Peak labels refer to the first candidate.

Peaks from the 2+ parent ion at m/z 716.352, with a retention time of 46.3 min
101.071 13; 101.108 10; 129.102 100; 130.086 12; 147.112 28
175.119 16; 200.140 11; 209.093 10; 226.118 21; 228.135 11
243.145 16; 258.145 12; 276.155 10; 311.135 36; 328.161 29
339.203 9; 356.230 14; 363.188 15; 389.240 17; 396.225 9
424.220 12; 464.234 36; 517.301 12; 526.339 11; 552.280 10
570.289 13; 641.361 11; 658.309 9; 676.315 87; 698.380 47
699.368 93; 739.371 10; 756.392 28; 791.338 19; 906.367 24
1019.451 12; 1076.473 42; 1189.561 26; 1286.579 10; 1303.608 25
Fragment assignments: 129.102 -> y1-H2O+, 676.315 -> y6+, 1076.473 -> y10+, 464.234 -> y4+, 756.392 -> b7+, 147.112 -> y1+, 1189.561 -> y11+, 1303.608 -> y12+, 906.367 -> y8+, 226.118 -> b2-NH3+, 791.338 -> y7+, 243.145 -> b2+, 363.188 -> y3+, 356.230 -> b3+, 258.145 -> y2-H2O+, 1019.451 -> y9+, 130.086 -> y1-NH3+, 641.361 -> b6+, 228.135 -> int(NI), 200.140 -> int(NI-CO), 526.339 -> b5+, 101.108 -> a1+, 1286.579 -> y12-NH3+, 276.155 -> y2+, 396.225 -> b4-NH3+, 339.203 -> b3-NH3+, 658.309 -> y6-H2O+
Proposed peptide: KNIGLDDPDTSEK
How sure: confident
Mods: none; Calculated mass: 1430.6889 Da; Matched intensity: 66%; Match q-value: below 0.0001; Source protein: Acetyl-CoA carboxylase 1 (ACC1, Q38970); Location: 1112-1124; Protein's organism: Arabidopsis thaliana; Observed mass: 1430.689 Da

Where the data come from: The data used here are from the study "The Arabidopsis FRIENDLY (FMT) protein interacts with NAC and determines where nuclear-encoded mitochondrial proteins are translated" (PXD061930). Species of origin: Arabidopsis thaliana. The study asks which proteins are near the Arabidopsis FRIENDLY (FMT) protein during translation, using TurboID proximity labelling. Seedlings expressing Turbo-FMT or the Turbo-YFP control were labelled with biotin, with or without prior cycloheximide to block translation. Biotinylated proteins were purified and identified by LC-MS/MS. Experimental condition: material: seedlings; time: 8 days growth, 6 h biotin labelling; medium: liquid medium; extract: streptavidin-purified biotinylated proteins, on-bead trypsin digest. Cleaved with trypsin. The spectra were recorded on Q Exactive Plus.